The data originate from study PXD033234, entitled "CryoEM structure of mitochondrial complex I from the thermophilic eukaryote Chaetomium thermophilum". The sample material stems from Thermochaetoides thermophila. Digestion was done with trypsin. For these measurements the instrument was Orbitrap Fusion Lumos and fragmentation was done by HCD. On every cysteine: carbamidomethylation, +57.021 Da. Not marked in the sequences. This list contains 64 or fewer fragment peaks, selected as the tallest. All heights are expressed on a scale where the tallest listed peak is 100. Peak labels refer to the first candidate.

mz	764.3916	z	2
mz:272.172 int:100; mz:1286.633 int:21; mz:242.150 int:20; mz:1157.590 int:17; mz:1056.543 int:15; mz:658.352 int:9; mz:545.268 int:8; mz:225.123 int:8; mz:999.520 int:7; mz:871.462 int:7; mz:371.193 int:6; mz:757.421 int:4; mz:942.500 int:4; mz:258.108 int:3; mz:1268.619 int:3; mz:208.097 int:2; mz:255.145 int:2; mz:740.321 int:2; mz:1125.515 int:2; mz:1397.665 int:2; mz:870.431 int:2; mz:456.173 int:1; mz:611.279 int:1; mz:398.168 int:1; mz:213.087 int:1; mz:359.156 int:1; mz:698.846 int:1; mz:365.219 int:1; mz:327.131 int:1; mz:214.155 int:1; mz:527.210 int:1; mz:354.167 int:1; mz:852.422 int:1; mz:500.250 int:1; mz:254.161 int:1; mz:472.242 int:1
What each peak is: [(272.172, "y2+"), (1286.633, "y13+"), (242.150, "b2+"), (1157.590, "y12+"), (1056.543, "y11+"), (658.352, "y6+"), (545.268, "y5+"), (225.123, "b2-NH3+"), (999.520, "y10+"), (871.462, "y8+"), (371.193, "b3+"), (757.421, "y7+"), (942.500, "y9+"), (258.108, "int QE"), (1268.619, "y13-H2O+"), (255.145, "y2-NH3+"), (1397.665, "y14-NH3+"), (870.431, "b9+"), (213.087, "int DP"), (359.156, "int QET"), (698.846, "y14-H2O++"), (214.155, "a2+"), (354.167, "b3-NH3+"), (852.422, "b9-H2O+"), (254.161, "y2-H2O+"), (472.242, "b4+")]
Candidate sequences: {"LQETGGANVLGTDPR": "high, 99%"}
Mods: none
Calculated monoisotopic mass: 1526.7689 Da
Mass error: -0.2 ppm
Explained intensity: 94%
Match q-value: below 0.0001
Protein's organism: Chaetomium thermophilum
Neutral mass: 1526.769 Da